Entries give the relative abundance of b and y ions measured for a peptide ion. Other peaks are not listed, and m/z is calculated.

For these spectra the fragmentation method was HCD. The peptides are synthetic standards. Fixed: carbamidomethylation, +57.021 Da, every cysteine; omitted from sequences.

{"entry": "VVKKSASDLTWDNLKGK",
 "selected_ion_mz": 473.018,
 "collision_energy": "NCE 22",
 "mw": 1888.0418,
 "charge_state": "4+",
 "mz": [199.144,430.735,481.259,564.309,597.332],
 "intensity": [20,20,40,100,40],
 "ann": ["b2+","y7++","y8++","y15+++","y16+++"]}

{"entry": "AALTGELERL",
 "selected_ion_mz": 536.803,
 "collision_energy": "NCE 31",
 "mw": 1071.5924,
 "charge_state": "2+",
 "mz": [132.102,143.081,256.166,288.203,357.213,409.224,417.246,465.766,471.256,530.330,659.372,716.394,817.441,930.525,1001.563],
 "intensity": [5,12,11,5,6,3,8,1,1,16,12,79,100,22,2],
 "ann": ["y1+","b2+","b3+","y2+","b4+","y7++","y3+","y8++","b9++","y4+","y5+","y6+","y7+","y8+","y9+"]}

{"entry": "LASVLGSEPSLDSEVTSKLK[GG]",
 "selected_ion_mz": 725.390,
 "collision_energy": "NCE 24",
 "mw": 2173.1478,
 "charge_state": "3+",
 "mz": [185.128,261.156,272.160,345.711,371.229,374.240,395.245,459.766,484.313,502.335,503.282,541.334,560.796,589.367,628.366,690.414,709.380,757.409,773.902,789.483,817.418,845.928,902.470,918.525,941.494,952.005,957.507,995.521,1005.557,1031.039,1054.578,1120.584,1169.605,1233.668,1256.637,1385.679,1417.753],
 "intensity": [23,19,13,1,20,12,5,1,18,9,3,3,2,24,3,73,54,11,7,34,17,100,88,8,4,11,2,36,9,7,3,12,5,2,2,8,7],
 "ann": ["b2+","y1+","b3+","y5++","b4+","y2+","y6++","y7++","b5+","y3+","y8++","b6+","y9++","y4+","b7+","y5+","y12++","b8+","y13++","y6+","y14++","y15++","y16++","y7+","b10+","y17++","b19++","y18++","y8+","y19++","b11+","y9+","b12+","y10+","b13+","b14+","y12+"]}